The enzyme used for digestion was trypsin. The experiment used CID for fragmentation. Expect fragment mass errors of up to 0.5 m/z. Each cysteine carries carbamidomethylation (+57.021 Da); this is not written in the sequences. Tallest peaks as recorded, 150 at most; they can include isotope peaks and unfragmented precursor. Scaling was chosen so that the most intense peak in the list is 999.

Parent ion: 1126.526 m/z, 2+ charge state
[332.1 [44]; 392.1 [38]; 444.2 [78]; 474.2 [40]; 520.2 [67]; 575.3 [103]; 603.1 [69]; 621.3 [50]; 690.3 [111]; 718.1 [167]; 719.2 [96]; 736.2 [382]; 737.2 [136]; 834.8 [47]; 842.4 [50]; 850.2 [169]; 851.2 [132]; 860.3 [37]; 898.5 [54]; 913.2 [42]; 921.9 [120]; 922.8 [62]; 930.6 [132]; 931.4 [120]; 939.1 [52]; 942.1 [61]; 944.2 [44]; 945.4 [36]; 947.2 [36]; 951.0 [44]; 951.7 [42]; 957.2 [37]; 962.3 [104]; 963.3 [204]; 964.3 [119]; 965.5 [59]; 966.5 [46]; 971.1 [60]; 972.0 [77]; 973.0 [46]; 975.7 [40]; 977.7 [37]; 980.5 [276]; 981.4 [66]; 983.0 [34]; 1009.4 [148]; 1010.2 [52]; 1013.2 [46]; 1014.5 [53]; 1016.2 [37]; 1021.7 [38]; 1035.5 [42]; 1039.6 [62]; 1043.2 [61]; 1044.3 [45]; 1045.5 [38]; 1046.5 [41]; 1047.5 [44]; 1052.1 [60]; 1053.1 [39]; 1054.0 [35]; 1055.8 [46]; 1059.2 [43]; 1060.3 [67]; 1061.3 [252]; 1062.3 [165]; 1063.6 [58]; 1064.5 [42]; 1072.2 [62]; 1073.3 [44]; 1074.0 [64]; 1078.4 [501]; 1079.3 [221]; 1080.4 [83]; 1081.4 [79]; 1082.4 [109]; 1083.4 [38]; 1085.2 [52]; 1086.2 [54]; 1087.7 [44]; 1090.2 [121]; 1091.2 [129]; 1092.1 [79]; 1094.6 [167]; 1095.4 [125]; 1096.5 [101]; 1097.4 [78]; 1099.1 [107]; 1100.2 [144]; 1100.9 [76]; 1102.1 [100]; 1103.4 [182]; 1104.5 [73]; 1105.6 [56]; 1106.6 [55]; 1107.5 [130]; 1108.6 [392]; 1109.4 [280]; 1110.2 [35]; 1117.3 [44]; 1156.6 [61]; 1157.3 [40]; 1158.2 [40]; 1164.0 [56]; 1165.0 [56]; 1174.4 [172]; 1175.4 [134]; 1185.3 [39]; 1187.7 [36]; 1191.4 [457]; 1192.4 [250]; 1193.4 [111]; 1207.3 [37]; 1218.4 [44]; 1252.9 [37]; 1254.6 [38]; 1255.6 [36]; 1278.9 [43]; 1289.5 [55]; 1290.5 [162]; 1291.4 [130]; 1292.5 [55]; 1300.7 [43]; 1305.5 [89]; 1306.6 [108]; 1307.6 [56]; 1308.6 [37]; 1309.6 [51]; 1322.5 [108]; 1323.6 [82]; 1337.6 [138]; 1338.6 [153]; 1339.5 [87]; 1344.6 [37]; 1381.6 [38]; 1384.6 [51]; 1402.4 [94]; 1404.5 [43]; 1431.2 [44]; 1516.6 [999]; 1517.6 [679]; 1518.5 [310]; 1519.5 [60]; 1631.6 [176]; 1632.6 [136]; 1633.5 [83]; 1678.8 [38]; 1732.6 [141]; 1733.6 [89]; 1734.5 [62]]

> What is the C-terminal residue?
Lysine, K.

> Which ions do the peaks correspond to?
332.1 y3 | 392.1 b3 | 474.2 y5 | 520.2 b4 | 575.3 y6 | 603.1 b5-H2O | 621.3 b5 | 690.3 y7 | 718.1 b6-H2O | 736.2 b6 | 737.2 b6 isotope | 850.2 y8 | 921.9 y17-H2O++ | 944.2 b8-H2O | 962.3 b8 | 963.3 y9 | 964.3 y9 isotope | 980.5 y18++ | 1043.2 b9-H2O | 1060.3 y10-H2O | 1061.3 b9 | 1062.3 b9 isotope | 1078.4 y10 | 1079.3 y10 isotope | 1174.4 b10 or y11-NH3 | 1191.4 y11 | 1192.4 y11 isotope | 1289.5 b11 | 1290.5 y12 | 1291.4 y12 isotope | 1384.6 b12-H2O | 1402.4 b12 or y13-NH3 | 1516.6 y14 | 1517.6 y14 isotope | 1631.6 y15 | 1632.6 y15 isotope | 1732.6 y16 | 1733.6 y16 isotope

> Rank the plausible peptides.
YEVQTDPEVLDLCDTAAGQK
Match confidence: 99%

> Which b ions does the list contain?
b3, b4, b5, b6, b8, b9 and b11.

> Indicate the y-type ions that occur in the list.
y3, y5, y6, y7, y8, y9, y10, y11, y12, y14, y15, y16 and y18.

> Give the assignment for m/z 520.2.
The ion b4 gives the peak at m/z 520.2; it corresponds to the first 4 residues (YEVQ), charge 1+.

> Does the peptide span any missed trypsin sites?
Missed sites: 0.